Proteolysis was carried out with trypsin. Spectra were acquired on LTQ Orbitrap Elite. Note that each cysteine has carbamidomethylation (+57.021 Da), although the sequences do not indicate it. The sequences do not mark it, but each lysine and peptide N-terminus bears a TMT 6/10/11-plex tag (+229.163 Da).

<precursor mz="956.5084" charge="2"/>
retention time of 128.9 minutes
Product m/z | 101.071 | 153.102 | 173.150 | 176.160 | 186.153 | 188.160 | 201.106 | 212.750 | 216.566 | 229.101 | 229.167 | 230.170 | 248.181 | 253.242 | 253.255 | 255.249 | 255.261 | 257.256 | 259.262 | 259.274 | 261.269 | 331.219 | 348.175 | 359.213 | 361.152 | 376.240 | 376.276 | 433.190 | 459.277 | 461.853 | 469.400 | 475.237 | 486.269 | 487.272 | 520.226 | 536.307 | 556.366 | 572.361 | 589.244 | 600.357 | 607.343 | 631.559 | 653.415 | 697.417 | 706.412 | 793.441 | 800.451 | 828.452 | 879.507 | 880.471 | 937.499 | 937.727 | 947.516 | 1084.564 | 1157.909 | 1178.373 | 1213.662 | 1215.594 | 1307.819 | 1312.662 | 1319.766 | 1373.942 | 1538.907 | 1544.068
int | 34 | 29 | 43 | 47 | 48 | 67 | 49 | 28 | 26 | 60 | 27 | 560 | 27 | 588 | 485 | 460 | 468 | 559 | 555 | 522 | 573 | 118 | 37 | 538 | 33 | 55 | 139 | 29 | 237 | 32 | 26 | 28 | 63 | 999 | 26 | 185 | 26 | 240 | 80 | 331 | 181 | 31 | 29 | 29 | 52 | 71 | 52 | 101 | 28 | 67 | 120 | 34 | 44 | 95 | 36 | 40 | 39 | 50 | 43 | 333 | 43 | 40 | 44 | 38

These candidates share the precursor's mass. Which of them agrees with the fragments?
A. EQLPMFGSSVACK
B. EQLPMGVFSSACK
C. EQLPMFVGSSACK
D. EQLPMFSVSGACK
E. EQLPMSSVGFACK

It is A, EQLPMFGSSVACK.

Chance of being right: 99%
Annotated peaks: 376.276 = y1 +K, 536.307 = y2 +C, 607.343 = y3 +A, 706.412 = y4 +V, 793.441 = y5 +S, 880.471 = y6 +S, 937.499 = y7 +G, 1084.564 = y8 +F, 1215.594 = y9 +M, 1312.662 = y10 +P, 359.213 = b1 +E, 487.272 = b2 +Q, 600.357 = b3 +L, 697.417 = b4 +P, 828.452 = b5 +M, 331.219 = a1, 459.277 = a2, 572.361 = a3, 800.451 = a5, 433.190 = PMFG internal, 520.226 = PMFGS internal, 101.071 = imm(Q), 230.170 = intact tag